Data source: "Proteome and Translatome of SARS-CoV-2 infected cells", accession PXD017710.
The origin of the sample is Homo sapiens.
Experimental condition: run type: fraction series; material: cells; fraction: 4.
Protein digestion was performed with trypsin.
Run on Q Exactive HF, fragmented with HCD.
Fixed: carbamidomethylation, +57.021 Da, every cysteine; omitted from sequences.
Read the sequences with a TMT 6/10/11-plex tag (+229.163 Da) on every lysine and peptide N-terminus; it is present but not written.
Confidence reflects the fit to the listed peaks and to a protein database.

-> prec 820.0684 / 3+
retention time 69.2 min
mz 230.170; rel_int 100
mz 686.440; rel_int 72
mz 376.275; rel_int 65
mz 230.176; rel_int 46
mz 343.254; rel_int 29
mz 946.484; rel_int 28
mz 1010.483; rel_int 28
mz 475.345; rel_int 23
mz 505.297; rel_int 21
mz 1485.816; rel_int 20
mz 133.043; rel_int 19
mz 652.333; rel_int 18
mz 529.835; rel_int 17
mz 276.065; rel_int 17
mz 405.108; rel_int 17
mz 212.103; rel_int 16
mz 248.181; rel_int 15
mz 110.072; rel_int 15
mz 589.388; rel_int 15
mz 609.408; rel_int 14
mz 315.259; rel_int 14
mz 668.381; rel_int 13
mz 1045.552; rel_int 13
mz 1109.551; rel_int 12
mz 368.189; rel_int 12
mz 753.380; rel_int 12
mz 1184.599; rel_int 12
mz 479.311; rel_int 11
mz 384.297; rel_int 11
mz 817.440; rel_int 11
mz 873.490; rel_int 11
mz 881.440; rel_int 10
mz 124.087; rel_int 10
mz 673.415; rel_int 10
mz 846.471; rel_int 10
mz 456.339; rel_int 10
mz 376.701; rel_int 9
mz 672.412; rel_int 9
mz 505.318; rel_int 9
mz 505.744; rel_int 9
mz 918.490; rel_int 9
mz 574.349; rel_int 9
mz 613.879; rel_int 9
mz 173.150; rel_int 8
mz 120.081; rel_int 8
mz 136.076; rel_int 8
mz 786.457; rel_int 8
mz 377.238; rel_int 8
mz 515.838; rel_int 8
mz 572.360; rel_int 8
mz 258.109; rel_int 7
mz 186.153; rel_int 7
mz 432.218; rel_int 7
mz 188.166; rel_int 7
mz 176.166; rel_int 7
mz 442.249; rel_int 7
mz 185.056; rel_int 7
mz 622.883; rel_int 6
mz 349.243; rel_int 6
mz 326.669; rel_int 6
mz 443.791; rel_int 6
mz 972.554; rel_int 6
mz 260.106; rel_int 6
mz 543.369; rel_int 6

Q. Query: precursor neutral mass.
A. 2457.183 Da [(m/z − 1.00728) × 3].

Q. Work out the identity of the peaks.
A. 120.081 -> imm(F); 133.043 -> imm(C(cam)); 230.170 -> intact tag; 349.243 -> a1; 376.275 -> y1; 377.238 -> b1; 405.108 -> int CDE; 475.345 -> y2; 505.297 -> b2; 572.360 -> y3-NH3; 589.388 -> y3; 652.333 -> b3; 686.440 -> y4; 753.380 -> b4; 817.440 -> b5-CH4SO; 846.471 -> y5; 881.440 -> b5; 946.484 -> b6-CH4SO; 1010.483 -> b6; 1045.552 -> b7-CH4SO; 1109.551 -> b7

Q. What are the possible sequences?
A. FQM[+15.9949]TQEVVCDECPNVK
P(correct): 0.99